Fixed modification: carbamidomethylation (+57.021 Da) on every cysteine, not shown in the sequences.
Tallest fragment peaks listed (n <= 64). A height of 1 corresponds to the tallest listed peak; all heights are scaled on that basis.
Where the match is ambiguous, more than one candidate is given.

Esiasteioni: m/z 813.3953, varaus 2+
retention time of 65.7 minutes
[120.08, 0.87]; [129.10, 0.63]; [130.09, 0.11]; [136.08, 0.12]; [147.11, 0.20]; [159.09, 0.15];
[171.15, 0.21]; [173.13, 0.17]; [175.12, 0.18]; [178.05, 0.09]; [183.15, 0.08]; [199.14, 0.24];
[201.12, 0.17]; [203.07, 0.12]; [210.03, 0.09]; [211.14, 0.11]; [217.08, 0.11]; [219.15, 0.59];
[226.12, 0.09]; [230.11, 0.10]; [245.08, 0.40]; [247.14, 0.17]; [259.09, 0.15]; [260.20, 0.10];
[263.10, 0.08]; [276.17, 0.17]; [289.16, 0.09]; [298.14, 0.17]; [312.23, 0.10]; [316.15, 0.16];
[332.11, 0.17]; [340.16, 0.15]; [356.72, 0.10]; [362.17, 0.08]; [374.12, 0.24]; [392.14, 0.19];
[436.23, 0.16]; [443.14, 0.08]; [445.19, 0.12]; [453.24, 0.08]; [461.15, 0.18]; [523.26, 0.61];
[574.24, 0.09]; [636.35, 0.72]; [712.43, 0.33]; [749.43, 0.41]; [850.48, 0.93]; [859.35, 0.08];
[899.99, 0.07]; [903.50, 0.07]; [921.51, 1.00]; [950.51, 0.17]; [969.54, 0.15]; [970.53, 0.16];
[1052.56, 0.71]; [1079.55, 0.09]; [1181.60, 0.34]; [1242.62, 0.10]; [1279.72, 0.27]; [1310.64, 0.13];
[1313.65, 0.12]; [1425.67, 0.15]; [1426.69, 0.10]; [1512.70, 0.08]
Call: LSDEEMATILSFNR
Conf.: 99%
Modified residues: none
Chemical formula: C69H112N18O25S
Error: -0.4 ppm
Intensity explained: 61%
Observed mass: 1624.776 Da
Fragment matches:
[120.08, 0.87] F immonium; [129.10, 0.63] ?; [130.09, 0.11] ?; [136.08, 0.12] ?; [147.11, 0.20] ?; [159.09, 0.15] ?;
[171.15, 0.21] ?; [173.13, 0.17] a2; [175.12, 0.18] y1; [178.05, 0.09] ?; [183.15, 0.08] ?; [199.14, 0.24] ?;
[201.12, 0.17] b2; [203.07, 0.12] internal SD; [210.03, 0.09] ?; [211.14, 0.11] ?; [217.08, 0.11] internal DE-CO; [219.15, 0.59] ?;
[226.12, 0.09] ?; [230.11, 0.10] ?; [245.08, 0.40] internal DE; [247.14, 0.17] ?; [259.09, 0.15] internal EE; [260.20, 0.10] ?;
[263.10, 0.08] ?; [276.17, 0.17] ?; [289.16, 0.09] y2; [298.14, 0.17] b3-H2O; [312.23, 0.10] ?; [316.15, 0.16] b3;
[332.11, 0.17] internal SDE; [340.16, 0.15] ?; [356.72, 0.10] ?; [362.17, 0.08] ?; [374.12, 0.24] internal DEE; [392.14, 0.19] ?;
[436.23, 0.16] y3; [443.14, 0.08] ?; [445.19, 0.12] b4; [453.24, 0.08] ?; [461.15, 0.18] internal SDEE; [523.26, 0.61] y4;
[574.24, 0.09] b5; [636.35, 0.72] y5; [712.43, 0.33] ?; [749.43, 0.41] y6; [850.48, 0.93] y7; [859.35, 0.08] b8-H2O;
[899.99, 0.07] ?; [903.50, 0.07] y8-H2O; [921.51, 1.00] y8; [950.51, 0.17] ?; [969.54, 0.15] ?; [970.53, 0.16] ?;
[1052.56, 0.71] y9; [1079.55, 0.09] ?; [1181.60, 0.34] y10; [1242.62, 0.10] ?; [1279.72, 0.27] ?; [1310.64, 0.13] y11;
[1313.65, 0.12] ?; [1425.67, 0.15] y12; [1426.69, 0.10] ?; [1512.70, 0.08] y13

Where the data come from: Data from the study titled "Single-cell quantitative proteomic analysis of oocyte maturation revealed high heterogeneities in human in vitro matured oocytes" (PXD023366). Organism: Homo sapiens. Proteins were subjected to digestion with trypsin. Instrument = Q Exactive HF; fragmentation = HCD.